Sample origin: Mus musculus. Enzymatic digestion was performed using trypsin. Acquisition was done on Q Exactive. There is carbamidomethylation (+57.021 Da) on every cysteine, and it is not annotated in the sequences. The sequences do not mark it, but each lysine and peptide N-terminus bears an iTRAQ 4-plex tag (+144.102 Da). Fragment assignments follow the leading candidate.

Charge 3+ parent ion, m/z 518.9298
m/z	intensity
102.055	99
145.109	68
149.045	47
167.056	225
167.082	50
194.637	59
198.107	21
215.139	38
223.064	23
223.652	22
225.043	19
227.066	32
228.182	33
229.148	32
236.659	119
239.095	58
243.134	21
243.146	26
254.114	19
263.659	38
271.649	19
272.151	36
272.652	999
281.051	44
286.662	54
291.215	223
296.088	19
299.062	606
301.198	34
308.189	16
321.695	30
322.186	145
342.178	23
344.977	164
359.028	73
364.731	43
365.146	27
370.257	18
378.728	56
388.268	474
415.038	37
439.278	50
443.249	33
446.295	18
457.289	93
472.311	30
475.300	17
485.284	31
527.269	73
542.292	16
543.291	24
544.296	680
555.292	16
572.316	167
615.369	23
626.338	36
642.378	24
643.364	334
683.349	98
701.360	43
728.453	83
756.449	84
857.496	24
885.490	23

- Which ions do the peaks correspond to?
  272.65: b4^2+
544.30: b4
388.27: y2
643.36: b5
291.22: y1
572.32: y4-H3PO4
322.19: b5^2+
102.06: imm(E)
457.29: y3-H3PO4
756.45: b6
728.45: a6
527.27: b4-NH3
145.11: whole tag
194.64: y2^2+
378.73: b6^2+
286.66: y4-H3PO4^2+
701.36: y5-H3PO4
215.14: b3^2+
626.34: b5-NH3
443.25: b7^2+
229.15: y3-H3PO4^2+
857.50: a7
885.49: b7
615.37: a5
243.13: internal LE
370.26: y2-H2O

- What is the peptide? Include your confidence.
  RAGDVLEDS(+79.97)PK
Confidence in the match: near certain

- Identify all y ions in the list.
  y1 and y2.

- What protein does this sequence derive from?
  Hepatoma-derived growth factor (Hdgf, P51859), residues 157 to 167.